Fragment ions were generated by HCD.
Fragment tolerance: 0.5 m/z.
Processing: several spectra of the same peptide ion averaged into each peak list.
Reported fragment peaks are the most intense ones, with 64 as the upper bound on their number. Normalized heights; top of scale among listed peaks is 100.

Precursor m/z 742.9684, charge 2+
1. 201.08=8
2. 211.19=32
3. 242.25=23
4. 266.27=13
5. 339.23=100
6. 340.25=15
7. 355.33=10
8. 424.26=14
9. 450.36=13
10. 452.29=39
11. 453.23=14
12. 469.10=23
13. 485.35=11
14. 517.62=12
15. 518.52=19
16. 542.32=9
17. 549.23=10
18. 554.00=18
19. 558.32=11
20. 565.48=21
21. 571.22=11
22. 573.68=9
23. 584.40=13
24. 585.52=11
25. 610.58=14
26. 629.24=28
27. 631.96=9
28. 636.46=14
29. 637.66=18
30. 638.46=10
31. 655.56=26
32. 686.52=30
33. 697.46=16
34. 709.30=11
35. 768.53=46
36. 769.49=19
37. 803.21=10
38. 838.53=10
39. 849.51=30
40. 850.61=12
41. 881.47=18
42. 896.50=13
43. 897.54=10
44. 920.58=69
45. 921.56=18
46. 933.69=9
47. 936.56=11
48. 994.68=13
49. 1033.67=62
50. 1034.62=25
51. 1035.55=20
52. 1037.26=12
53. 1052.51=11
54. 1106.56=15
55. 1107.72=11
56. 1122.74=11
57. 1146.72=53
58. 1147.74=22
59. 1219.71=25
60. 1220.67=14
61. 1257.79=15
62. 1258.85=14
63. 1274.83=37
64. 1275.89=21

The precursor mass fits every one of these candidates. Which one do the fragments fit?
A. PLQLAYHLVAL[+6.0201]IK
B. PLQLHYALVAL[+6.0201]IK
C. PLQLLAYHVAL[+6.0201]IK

PLQLLAYHVAL[+6.0201]IK (C). Matched b and y ions stand at 18 for A, 18 for B and 22 for C.

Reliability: 0.98
Peak annotations: 339.23 = b3 | 920.58 = y8 | 1033.67 = y9 | 1146.72 = y10 | 452.29 = b4 | 1274.83 = y11 | 211.19 = b2 | 849.51 = y7 | 686.52 = y6 | 1034.62 = y9 M+1 | 242.25 = y2-18 | 1147.74 = y10 M+1 | 1275.89 = y11 M+1 | 565.48 = b5 | 518.52 = b9^2 | 921.56 = y8 M+1 | 554.00 = b10^2 | 1257.79 = y11-17 | 1106.56 = b10 | 424.26 = a4 | 636.46 = b6 | 1258.85 = y11-17 M+1 | 453.23 = b4 M+1 | 450.36 = y4 | 850.61 = y7 M+1 | 936.56 = b8 | 1107.72 = b10 M+1